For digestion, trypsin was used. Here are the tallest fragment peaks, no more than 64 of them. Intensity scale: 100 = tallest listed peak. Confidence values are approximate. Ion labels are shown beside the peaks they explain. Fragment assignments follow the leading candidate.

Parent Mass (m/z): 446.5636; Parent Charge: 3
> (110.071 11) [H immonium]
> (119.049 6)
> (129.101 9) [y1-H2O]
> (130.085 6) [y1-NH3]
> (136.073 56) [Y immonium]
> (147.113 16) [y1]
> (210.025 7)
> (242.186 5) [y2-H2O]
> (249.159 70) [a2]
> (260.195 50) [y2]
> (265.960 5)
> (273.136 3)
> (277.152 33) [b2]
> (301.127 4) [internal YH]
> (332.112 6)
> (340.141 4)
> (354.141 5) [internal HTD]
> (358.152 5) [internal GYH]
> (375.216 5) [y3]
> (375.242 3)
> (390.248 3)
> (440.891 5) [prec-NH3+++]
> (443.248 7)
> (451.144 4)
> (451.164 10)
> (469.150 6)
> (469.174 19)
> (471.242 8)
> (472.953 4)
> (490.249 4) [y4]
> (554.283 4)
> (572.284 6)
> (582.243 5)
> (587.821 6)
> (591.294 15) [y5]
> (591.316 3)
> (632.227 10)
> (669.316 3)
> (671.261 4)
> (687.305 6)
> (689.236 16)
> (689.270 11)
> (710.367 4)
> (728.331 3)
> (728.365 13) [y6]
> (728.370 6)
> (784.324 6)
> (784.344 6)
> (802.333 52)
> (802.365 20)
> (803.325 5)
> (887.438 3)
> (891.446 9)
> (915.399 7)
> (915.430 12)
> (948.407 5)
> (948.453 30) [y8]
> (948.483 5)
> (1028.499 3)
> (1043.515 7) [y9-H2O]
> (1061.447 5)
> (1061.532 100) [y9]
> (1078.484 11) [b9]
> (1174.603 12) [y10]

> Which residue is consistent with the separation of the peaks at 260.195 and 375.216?
The gap equals 115.021 and corresponds to aspartate (D), which has a residue mass of 115.027.

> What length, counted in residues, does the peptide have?
11 residues.

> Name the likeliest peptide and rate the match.
YLLGYHTDDIK
Estimated confidence: very high
Other contenders: none close